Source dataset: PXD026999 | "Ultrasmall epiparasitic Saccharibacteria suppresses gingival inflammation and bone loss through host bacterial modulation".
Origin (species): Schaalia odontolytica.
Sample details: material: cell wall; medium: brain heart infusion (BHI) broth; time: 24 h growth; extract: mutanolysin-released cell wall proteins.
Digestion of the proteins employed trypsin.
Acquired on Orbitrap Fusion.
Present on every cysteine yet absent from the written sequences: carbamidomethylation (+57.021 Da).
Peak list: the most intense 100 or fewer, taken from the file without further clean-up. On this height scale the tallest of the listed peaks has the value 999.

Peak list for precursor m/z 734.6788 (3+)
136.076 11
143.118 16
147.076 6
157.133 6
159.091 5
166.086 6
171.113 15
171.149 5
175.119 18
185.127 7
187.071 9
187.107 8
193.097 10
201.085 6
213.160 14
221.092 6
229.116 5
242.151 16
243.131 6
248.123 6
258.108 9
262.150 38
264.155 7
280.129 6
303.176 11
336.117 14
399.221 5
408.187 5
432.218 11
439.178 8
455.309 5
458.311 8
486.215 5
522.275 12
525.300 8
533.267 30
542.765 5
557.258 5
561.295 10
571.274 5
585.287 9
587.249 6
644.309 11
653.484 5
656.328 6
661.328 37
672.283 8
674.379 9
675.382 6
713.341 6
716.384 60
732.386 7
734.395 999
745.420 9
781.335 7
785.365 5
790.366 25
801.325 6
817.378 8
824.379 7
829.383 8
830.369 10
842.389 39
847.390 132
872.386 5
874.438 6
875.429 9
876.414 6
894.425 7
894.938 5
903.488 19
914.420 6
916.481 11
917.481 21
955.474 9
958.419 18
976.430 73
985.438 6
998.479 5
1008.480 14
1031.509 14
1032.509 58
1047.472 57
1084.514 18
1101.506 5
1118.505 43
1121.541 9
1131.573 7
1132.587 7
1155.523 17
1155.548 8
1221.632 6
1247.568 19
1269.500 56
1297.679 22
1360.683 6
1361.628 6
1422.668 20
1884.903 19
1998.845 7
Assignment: AVIDGEAGELEAAEGEQTEQR
Certainty: 0.99
Mods: none
Matched intensity: 27%
Bond coverage: 17 of 20
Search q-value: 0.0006
Protein: Polyribonucleotide nucleotidyltransferase (pnp, A0A0V8RRH6)
Position in protein: 728-748
Taxon: Schaalia odontolytica
Peptide ends: one end was not made by the enzyme
Residues whose order the peaks leave open: A1-V2, I3-D4, G5-E6
Peak annotations:
143.12 → a2
171.11 → b2
175.12 → y1
187.07 → int(GE)
201.09 → int(EA)
213.16 → int(VI)
229.12 → int(ID)
258.11 → int(EQ)
303.18 → y2
399.22 → b4
432.22 → y3
533.27 → y4
585.29 → b6
656.33 → b7
661.33 → y5
713.34 → b8
790.37 → y6
824.38 → b9-H2O
829.38 → y7-H2O
830.37 → y7-NH3
842.39 → b9
847.39 → y7
955.47 → b10
958.42 → y8-H2O
976.43 → y8
1047.47 → y9
1084.51 → b11
1101.51 → p²⁺
1118.51 → y10
1155.55 → b12